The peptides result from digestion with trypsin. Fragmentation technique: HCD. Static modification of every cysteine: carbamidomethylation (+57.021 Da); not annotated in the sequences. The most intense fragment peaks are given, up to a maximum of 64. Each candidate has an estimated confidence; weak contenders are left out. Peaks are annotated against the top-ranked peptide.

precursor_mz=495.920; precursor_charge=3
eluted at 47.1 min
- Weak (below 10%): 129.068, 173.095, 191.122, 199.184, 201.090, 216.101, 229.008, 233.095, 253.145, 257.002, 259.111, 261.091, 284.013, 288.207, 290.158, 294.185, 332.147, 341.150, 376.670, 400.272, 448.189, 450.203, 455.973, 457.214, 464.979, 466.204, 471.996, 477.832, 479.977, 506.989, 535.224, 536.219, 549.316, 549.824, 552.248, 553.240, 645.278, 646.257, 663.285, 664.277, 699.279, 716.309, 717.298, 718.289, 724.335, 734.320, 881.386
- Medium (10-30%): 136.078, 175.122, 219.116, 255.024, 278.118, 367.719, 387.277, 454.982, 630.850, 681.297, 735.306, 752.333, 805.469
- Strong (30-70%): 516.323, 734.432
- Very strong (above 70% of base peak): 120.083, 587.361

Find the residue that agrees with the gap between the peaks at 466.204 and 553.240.
A gap of 87.036 fits serine (S), residue mass 87.032.

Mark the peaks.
[(175.12, "y1 +R"), (288.21, "y2 +L"), (387.28, "y3 +V"), (516.32, "y4 +E"), (587.36, "y5 +A"), (294.19, "y5++"), (734.43, "y6 +F"), (367.72, "y6++"), (805.47, "y7 +A"), (278.12, "b2 +YN"), (466.20, "b4 +ST"), (553.24, "b5 +S"), (681.30, "b6 +Q"), (752.33, "b7 +A"), (261.09, "b2-NH3"), (448.19, "b4-H2O"), (535.22, "b5-H2O"), (663.29, "b6-H2O"), (734.32, "b7-H2O"), (735.31, "b7-NH3"), (881.39, "b8-H2O"), (724.34, "a7"), (173.10, "internal AE-CO"), (191.12, "internal AF-CO"), (201.09, "internal AE"), (216.10, "internal SQ"), (219.12, "internal AF"), (120.08, "immonium F"), (136.08, "immonium Y")]

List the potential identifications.
YNSTSQAFAEVLR
ID confidence: 99%

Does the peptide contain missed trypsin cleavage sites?
Missed sites: 0.

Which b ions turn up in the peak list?
b2, b4, b5, b6 and b7.

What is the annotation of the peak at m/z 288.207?
mz=288.207; ion=y2; description=the last 2 residues (LR), charge 1+